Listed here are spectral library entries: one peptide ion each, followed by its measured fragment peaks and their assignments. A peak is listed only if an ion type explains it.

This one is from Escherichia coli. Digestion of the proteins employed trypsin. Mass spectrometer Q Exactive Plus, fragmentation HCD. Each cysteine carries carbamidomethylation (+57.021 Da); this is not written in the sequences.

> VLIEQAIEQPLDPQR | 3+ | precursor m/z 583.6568
157.1331 4 AI-CO internal
175.1189 12 y1
183.1493 11 PL-CO internal
185.1296 5 AI internal
185.1649 24 a2
200.1025 2 QA internal
211.1435 3 PL internal
213.1597 21 b2
215.1383 5 IE-CO internal
226.1185 3 QP internal
240.0977 19 EQ-H2O internal
243.1326 9 IE internal
258.1086 12 EQ internal
311.1346 6 EQA-H2O internal
313.1871 3 QAI internal
314.1709 2 AIE internal
326.1703 8 PLD internal
326.2445 3 b3
329.1455 4 EQA internal
356.2198 1 LIE internal
363.2007 25 y6 2+
371.1920 9 IEQ internal
382.2163 1 y3-H2O
383.2018 5 y3-NH3
400.2300 100 y3
418.2256 5 y7-H2O 2+
442.2285 12 IEQA internal
455.2858 4 b4
483.2358 1 y8-NH3 2+
484.2762 1 LIEQ internal
515.2570 23 y4
628.3412 13 y5
636.3731 3 b6-H2O
637.3518 5 b6-NH3
654.3820 32 b6
708.3698 1 y6-NH3
725.3934 84 y6
739.4707 1 a7
767.4683 10 b7
836.4288 5 y7-NH3
896.5038 4 b8
964.4899 2 y8-H2O
965.4763 4 y8-NH3
982.4946 8 y8
1095.5778 3 y9
Probability: 99%

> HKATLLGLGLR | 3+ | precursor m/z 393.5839
74.0606 6 imm(T)
84.0813 13 imm(K-NH3)
86.0970 100 imm(L/I)
110.0716 15 imm(H)
143.1181 10 LG-CO internal
158.0927 3 y1-NH3
171.1129 4 LG internal
173.0920 1 AT internal
175.1191 14 y1
200.1399 4 KA internal
266.1612 2 b2
267.1631 3 b5-H2O 2+
276.1693 3 b5 2+
288.2036 1 y2
345.2241 16 y3
420.2339 1 b4-H2O
458.3071 5 y4
515.3310 16 y5
533.3187 1 b5-H2O
Probability: 99%